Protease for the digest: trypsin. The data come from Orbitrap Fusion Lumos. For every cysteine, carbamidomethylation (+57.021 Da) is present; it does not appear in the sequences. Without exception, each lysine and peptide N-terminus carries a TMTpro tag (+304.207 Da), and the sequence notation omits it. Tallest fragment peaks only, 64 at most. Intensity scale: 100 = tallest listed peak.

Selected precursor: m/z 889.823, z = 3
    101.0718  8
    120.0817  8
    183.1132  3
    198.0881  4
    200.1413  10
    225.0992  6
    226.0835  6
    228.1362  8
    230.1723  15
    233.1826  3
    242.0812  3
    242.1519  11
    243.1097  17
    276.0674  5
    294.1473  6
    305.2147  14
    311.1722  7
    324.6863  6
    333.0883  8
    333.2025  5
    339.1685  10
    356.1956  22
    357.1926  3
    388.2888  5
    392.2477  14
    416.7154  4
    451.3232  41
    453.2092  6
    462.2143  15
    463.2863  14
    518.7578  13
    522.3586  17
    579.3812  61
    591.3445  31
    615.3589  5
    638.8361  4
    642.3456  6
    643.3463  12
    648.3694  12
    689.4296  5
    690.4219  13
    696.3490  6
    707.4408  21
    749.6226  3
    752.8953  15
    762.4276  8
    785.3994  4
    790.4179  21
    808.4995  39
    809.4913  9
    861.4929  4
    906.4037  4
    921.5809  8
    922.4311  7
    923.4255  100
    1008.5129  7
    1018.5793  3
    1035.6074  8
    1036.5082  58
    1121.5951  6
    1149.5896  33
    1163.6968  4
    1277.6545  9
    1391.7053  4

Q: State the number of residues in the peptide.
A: 19 residues.

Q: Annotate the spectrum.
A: 923.43: b6; 579.38: y3; 1036.51: b7; 451.32: y1; 808.50: y5; 1149.59: b8; 591.34: b3; 356.20: internal LQN; 707.44: y4; 522.36: y2; 243.11: internal QN; 392.25: b1; 463.29: b2; 305.21: whole tag; 690.42: y4-17; 648.37: b4; 242.15: internal LQ; 200.14: internal NL-28; 1277.65: b9; 101.07: imm Q; 333.09: internal GCD; 921.58: y6; 1035.61: y7; 228.14: internal NL; 1008.51: a7; 1121.60: a8; 276.07: internal CD; 689.43: y4-18; 1391.71: b10; 906.40: b6-17; 1018.58: y7-17

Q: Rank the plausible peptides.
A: SAQGCDLLQNLQNITQGAK, almost certain, 99%

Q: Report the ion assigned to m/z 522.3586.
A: m/z 522.3586 is y2: the last 2 residues (AK), charge 1+.

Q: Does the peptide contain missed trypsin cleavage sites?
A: None.

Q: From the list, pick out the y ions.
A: y1, y2, y3, y4, y5, y6 and y7.